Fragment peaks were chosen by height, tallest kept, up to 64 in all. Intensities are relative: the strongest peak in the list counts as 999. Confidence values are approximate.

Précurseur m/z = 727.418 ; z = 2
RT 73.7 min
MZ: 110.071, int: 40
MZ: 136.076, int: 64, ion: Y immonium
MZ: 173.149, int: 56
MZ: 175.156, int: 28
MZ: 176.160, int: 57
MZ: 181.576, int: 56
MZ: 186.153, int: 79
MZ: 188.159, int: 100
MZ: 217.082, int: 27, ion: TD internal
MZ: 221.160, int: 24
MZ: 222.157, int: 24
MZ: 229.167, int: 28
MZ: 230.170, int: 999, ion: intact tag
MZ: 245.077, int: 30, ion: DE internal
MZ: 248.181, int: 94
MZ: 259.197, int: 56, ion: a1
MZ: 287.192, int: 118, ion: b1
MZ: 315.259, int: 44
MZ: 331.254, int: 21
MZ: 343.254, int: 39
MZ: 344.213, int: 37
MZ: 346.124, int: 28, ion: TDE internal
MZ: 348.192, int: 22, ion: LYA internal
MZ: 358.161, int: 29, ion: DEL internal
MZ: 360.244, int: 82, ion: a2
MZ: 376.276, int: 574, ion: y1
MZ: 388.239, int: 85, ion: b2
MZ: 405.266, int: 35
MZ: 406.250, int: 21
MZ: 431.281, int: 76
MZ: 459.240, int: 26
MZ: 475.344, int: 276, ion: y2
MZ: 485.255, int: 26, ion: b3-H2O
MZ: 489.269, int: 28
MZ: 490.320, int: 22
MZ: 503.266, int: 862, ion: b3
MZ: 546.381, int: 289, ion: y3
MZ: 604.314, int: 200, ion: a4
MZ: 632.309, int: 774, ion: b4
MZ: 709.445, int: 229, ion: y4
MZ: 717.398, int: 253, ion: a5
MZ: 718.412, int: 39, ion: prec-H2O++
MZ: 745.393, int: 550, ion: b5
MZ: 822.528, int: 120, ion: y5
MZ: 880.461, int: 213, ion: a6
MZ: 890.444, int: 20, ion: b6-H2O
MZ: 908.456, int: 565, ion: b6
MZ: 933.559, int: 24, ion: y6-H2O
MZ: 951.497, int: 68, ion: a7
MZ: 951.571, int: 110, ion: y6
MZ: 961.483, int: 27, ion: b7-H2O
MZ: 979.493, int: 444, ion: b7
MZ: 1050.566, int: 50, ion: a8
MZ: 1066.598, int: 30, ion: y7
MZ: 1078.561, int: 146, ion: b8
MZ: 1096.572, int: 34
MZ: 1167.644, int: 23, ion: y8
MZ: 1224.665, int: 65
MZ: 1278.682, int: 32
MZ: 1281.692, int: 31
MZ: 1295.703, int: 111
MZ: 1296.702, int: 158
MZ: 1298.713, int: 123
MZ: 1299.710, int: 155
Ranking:
1. [+229.1629]-GTDELYAVK[+229.1629]: secure, 99%
Molecular formula: C60[13C]8H110N12[15N]2O20; Intensity explained: 82%; From protein: Protein kinase C beta type (Prkcb, P68404); Residues the ladder does not order: none

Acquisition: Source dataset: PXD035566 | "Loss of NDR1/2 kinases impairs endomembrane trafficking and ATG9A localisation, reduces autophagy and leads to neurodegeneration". The biological material was derived from Mus musculus. Conditions of this sample: strain: C57BL/6J background; material: hippocampus; time: postnatal day 20; extract: total proteome (phospho-enrichment flow-through), high-pH reversed-phase fraction; tmt mix: 5 control and 5 Ndr1/2 double knockout hippocampi; fraction: high-pH fraction 4. Digested with trypsin. MS instrument: Orbitrap Eclipse | fragmentation: HCD.